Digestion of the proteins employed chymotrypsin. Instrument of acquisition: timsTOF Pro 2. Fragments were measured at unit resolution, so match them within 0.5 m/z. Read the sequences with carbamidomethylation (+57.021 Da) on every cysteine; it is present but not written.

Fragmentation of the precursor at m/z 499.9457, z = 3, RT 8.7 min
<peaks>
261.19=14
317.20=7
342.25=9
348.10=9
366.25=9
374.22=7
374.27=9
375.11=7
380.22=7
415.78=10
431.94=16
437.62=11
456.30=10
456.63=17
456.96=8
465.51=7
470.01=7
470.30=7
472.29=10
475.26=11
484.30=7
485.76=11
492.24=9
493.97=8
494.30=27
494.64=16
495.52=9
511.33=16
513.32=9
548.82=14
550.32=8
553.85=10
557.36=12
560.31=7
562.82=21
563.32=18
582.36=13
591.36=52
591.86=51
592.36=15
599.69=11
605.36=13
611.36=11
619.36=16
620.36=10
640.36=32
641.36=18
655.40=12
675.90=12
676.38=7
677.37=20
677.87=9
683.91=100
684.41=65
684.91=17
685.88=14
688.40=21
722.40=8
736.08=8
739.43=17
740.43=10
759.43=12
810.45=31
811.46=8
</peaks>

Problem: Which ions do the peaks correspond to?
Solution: y2 +NK 261.19; y3 +I 374.27; y4 +H 511.33; y5 +E 640.36; y6 +V 739.43; y7 +A 810.45; y8^2 +K 470.01; y9^2 +S 513.32; y11^2 +GV 591.36; y12^2 +K 655.40; y13^2 +G 683.91; b3 +MGK 317.20; b6 +GVS 560.31; b7 +K 688.40; b8 +A 759.43; b8^2 380.22; b12^2 619.36; b13^2 +N 676.38; y6-NH3 722.40; b11^2 or y10^2 562.82; precursor-H2O^3 493.97; y6 isotope 740.43; y7 isotope 811.46

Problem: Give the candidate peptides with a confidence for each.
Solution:
#1 MGKGVSKAVEHINK (prob. 0.99)

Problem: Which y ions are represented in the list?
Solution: y2, y3, y4, y5, y6, y7, y8, y9, y11, y12 and y13.

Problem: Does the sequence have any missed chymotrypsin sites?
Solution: None.